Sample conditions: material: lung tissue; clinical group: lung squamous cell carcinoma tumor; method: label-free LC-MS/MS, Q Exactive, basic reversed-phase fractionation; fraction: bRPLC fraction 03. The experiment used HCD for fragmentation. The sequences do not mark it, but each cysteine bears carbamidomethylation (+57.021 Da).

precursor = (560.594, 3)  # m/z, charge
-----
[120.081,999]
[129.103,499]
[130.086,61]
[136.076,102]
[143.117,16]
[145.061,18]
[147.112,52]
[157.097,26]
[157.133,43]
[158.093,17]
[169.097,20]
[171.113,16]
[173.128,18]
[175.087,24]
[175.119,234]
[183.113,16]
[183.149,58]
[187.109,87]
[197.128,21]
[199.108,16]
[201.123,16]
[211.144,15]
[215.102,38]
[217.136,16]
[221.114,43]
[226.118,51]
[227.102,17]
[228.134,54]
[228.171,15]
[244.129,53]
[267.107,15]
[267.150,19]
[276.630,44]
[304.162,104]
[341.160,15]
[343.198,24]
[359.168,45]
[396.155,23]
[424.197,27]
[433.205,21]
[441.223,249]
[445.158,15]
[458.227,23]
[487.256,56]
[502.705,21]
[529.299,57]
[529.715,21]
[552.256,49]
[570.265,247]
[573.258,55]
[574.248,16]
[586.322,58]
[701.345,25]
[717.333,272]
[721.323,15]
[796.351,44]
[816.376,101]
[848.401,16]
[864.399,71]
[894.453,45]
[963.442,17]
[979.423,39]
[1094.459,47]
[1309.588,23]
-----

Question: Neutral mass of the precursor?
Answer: Taking the proton mass 1.00728 off the m/z and then multiplying by 3 gives 1678.760 Da.

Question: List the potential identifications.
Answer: SGVKDVDDFFEHER
Confidence: 99%
Not ruled out: none close

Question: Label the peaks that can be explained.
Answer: 120.081 -> Imm-F | 129.103 -> int(GV-CO) | 145.061 -> b(2) | 157.097 -> int(GV) | 158.093 -> y(1)-NH3 | 175.119 -> y(1) | 187.109 -> int(DV-CO) | 215.102 -> int(DV) | 221.114 -> y(3)^2 | 226.118 -> b(3)-H2O | 228.171 -> int(VK) | 244.129 -> b(3) | 267.107 -> int(EH) | 276.630 -> y(4)-H2O^2 | 304.162 -> y(2) | 343.198 -> int(VKD) | 359.168 -> y(5)^2 | 396.155 -> int(EHE) | 424.197 -> y(3)-NH3 | 441.223 -> y(3) | 445.158 -> int(DVDD) | 458.227 -> int(KDVD) | 487.256 -> b(5) | 552.256 -> y(4)-H2O | 570.265 -> y(4) | 586.322 -> b(6) | 701.345 -> b(7) | 717.333 -> y(5) | 816.376 -> b(8) | 864.399 -> y(6) | 963.442 -> b(9) | 979.423 -> y(7) | 1094.459 -> y(8)

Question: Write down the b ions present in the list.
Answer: b2, b3, b5, b6, b7, b8 and b9.

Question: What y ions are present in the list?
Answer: y1, y2, y3, y4, y5, y6, y7 and y8.

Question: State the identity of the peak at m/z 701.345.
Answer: You are looking at b(7) at m/z 701.345, which corresponds to the first 7 residues (SGVKDVD), charge 1+.

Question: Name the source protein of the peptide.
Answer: Sorting nexin-6 (SNX6, Q9UNH7), residues 201 to 214.